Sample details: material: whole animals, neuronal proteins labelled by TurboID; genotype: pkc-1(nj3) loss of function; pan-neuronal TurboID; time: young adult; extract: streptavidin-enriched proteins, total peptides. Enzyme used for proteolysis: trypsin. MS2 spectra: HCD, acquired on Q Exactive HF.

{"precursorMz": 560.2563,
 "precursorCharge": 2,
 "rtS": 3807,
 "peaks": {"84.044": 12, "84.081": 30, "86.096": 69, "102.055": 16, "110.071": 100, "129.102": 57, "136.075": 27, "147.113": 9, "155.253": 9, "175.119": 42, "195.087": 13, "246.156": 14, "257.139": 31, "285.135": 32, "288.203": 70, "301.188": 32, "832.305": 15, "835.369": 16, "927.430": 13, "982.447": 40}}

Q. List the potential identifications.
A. HFESESDLR
Assignment confidence: 99%
Next best: none in contention

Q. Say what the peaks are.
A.
ion	m/z
imm. E-H2O	84.044
imm. L/I	86.096
imm. E	102.055
imm. H	110.071
y1	175.119
a2	257.139
b2	285.135
y2	288.203
b7	832.305
y7	835.369
y8	982.447

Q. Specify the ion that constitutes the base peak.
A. Ion imm. H is the peak at m/z 110.071: the immonium ion of histidine.

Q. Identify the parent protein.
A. MATH (Meprin-associated Traf homology) domain containing (C49A9.6, O44150), residues 33 to 41.

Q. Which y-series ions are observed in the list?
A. y1, y2, y7 and y8.